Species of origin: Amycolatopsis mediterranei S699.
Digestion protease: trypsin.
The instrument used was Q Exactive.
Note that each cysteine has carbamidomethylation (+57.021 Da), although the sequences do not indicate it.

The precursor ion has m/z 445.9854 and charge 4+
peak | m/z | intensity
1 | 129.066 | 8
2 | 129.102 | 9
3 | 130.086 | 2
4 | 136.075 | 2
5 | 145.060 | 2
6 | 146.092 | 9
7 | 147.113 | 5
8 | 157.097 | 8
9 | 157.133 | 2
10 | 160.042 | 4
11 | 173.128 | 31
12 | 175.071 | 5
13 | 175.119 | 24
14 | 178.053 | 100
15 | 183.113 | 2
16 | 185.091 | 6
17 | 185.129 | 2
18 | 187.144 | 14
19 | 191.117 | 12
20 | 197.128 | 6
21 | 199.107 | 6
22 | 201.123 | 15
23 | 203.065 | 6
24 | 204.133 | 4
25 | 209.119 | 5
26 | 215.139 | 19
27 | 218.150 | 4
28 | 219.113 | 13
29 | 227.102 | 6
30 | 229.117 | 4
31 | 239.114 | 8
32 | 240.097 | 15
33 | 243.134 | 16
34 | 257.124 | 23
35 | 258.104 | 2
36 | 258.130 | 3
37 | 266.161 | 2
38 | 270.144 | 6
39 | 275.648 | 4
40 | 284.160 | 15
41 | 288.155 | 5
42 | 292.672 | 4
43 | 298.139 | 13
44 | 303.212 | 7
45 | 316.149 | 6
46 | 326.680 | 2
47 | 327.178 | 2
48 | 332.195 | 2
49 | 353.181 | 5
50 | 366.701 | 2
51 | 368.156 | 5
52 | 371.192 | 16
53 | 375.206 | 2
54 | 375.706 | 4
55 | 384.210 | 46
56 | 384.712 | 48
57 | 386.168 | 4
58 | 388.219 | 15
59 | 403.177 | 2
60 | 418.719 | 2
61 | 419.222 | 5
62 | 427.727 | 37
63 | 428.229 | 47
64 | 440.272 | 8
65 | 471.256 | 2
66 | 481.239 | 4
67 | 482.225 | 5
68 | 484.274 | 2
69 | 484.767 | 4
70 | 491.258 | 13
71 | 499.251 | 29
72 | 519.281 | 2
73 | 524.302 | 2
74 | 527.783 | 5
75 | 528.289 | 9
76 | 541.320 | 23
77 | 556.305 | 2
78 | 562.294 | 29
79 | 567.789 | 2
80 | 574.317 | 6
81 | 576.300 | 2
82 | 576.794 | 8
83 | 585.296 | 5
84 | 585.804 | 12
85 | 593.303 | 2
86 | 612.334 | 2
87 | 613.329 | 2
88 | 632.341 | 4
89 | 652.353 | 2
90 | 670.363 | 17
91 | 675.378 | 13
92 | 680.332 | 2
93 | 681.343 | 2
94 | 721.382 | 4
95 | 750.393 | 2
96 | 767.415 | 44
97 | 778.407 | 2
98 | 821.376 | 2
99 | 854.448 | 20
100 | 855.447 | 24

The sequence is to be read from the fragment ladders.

A neutral mass of 1779.912 Da follows from the precursor at m/z 445.9854 with charge 4+.

y ladder, read from the C-terminal end, beginning with water plus a proton (19.018):
y1 175.119: +156.101 = R
y2 303.212: +128.093 = K
y3 440.272: +137.060 = H
y4 541.320: +101.048 = T
y5 670.363: +129.043 = E
y6 767.415: +97.052 = P
y7 854.448: +87.033 = S
From the last y ion to the intact peptide (MH+): 926.47 = residues not identified by this step

The b ions, taken from the N-terminus, build up from a proton (1.007):
b2 243.134: +242.127 = a gap that may be E + L/I, or K + N (this step gives no order)
b3 371.192: +128.058 = Q
b4 499.251: +128.059 = Q
b5 612.334: +113.083 = L/I

Given the precursor mass, the b ion at 612.334 and the y ion at 854.448 break bonds that are 315.15 apart: residues not identified by this step

Reading, N- to C-terminus: (242.127 Da)QQL(315.15 Da)SPETHKR (unresolved stretches are given as masses). Any L could be I.

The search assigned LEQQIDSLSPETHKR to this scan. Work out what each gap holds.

The gap of 242.127 is LE, calculated 242.127.
The gap of 315.15 is DSL, calculated 315.143.
Whole peptide: calculated 1779.912 Da, measured 1779.912.

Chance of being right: 99%
Marked peaks: 157.097 -> SP-CO internal, 173.128 -> SL-CO internal, 175.071 -> DS-CO internal, 175.119 -> y1, 183.113 -> SL-H2O internal, 185.091 -> SP internal, 199.107 -> PE-CO internal, 201.123 -> SL internal, 203.065 -> DS internal, 215.139 -> a2, 227.102 -> PE internal, 229.117 -> ID internal, 239.114 -> TH internal, 243.134 -> b2, 257.124 -> QQ internal, 266.161 -> HK internal, 270.144 -> SLS-H2O internal, 288.155 -> SLS internal, 298.139 -> IDS-H2O internal, 303.212 -> y2, 316.149 -> IDS internal, 326.680 -> y5-H2O²⁺, 353.181 -> b3-H2O, 368.156 -> ETH internal, 371.192 -> b3, 375.206 -> y6-H2O²⁺, 384.210 -> y6²⁺, 386.168 -> EQQ internal, 418.719 -> y7-H2O²⁺, 427.727 -> y7²⁺, 428.229 -> y11³⁺, 440.272 -> y3, 471.256 -> a4, 481.239 -> b4-H2O, 482.225 -> b4-NH3, 484.274 -> y8²⁺, 499.251 -> b4, 527.783 -> y9²⁺, 541.320 -> y4, 585.296 -> y10²⁺, 593.303 -> PETHK internal, 612.334 -> b5, 652.353 -> y5-H2O, 670.363 -> y5, 750.393 -> y6-NH3, 767.415 -> y6, 854.448 -> y7